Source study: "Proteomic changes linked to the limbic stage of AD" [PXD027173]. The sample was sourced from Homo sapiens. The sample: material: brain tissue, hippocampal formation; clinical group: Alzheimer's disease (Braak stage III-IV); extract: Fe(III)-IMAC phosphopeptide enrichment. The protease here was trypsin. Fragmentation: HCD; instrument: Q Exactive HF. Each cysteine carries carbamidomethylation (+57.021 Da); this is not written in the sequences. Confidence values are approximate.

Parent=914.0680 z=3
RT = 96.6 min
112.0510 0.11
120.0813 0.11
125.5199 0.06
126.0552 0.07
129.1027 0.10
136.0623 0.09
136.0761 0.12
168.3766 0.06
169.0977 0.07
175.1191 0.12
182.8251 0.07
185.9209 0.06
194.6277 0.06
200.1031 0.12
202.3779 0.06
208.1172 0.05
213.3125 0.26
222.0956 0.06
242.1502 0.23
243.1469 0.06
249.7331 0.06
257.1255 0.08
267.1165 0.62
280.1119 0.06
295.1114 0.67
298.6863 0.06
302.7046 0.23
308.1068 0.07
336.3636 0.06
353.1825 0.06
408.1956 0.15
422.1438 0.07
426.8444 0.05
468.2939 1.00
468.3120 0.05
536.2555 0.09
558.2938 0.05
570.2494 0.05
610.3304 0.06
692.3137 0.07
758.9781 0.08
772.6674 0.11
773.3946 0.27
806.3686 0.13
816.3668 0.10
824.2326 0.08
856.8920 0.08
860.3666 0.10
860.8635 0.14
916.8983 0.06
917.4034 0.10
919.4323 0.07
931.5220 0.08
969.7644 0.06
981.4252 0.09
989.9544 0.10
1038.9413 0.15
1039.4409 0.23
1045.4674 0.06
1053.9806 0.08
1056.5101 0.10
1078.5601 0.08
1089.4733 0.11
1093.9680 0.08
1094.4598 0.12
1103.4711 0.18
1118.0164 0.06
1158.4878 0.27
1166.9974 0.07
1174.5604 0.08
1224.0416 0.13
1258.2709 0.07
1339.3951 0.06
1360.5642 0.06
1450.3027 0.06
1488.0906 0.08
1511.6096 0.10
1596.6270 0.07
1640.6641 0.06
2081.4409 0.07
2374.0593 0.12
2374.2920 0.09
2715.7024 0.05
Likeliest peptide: MYLQQDELEEEEDERGPT[+79.9663]PPVR
ID confidence: 90%
Close rivals: none
PTMs: phosphorylation on T18
Calculated monoisotopic mass: 2739.1735 Da
Source protein: Roundabout homolog 1 (ROBO1, Q9Y6N7)
Protein positions: 1223-1244
Species: Homo sapiens
Annotated peaks: {"136.0761": "imm. Y", "175.1191": "y1", "242.1502": "int. LQ", "257.1255": "int. QQ", "267.1165": "a2", "295.1114": "b2", "408.1956": "b3", "468.2939": "y4", "536.2555": "b4", "860.3666": "y14^2", "860.8635": "y14^2+i", "981.4252": "y16^2", "989.9544": "y17-H3PO4^2", "1038.9413": "y17^2", "1039.4409": "y17^2+i", "1053.9806": "y18-H3PO4^2", "1093.9680": "y18-H2O^2", "1094.4598": "y18-NH3^2", "1118.0164": "y19-H3PO4^2", "1158.4878": "y19-NH3^2", "1166.9974": "y19^2", "1174.5604": "y20-H3PO4^2"}